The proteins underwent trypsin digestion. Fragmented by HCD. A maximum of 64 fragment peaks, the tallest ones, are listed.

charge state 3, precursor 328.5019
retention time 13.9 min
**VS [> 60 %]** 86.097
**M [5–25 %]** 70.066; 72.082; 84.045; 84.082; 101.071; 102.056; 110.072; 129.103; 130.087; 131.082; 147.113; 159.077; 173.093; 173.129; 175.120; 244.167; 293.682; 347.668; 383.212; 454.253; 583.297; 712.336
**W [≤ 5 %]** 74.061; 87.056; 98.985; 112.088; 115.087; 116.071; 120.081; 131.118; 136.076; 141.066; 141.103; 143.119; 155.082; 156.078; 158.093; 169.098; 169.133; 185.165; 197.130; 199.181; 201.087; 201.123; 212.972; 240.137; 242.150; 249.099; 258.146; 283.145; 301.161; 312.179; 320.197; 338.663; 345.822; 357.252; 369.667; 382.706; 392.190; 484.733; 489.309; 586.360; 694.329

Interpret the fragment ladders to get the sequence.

The precursor m/z of 328.5019 at charge 3+ translates to a neutral mass of 982.484 Da.

Take water plus a proton (19.018) as the start and read the y series from the C-terminus:
y1 175.120: +156.102 = R
y2 312.179: +137.059 = H
y3 383.212: +71.033 = A
y4 454.253: +71.041 = A
y5 583.297: +129.044 = E
y6 712.336: +129.039 = E
Gap from the last y ion to MH+: 271.16 = an open gap

Reading, N- to C-terminus: {271.16}EEAAHR (unresolved stretches are given as masses).

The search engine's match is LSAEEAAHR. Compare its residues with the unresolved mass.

- LSA: calculated 271.153, observed 271.16
Calculated mass 982.483 Da; observed 982.484 Da.

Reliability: 99%
Peak annotations: 84.045 -> Imm-E-18, 86.097 -> Imm-L/I, 102.056 -> Imm-E, 110.072 -> Imm-H, 112.088 -> Imm-R-17, 131.082 -> int. SA-28, 141.066 -> int. SA-18, 158.093 -> y1-17, 159.077 -> int. SA, 173.093 -> int. AE-28, 173.129 -> a2, 175.120 -> y1, 201.087 -> int. AE, 201.123 -> b2, 244.167 -> a3, 283.145 -> y5-18^2, 312.179 -> y2, 347.668 -> y6-18^2, 383.212 -> y3, 392.190 -> y7^2, 454.253 -> y4, 583.297 -> y5, 694.329 -> y6-18, 712.336 -> y6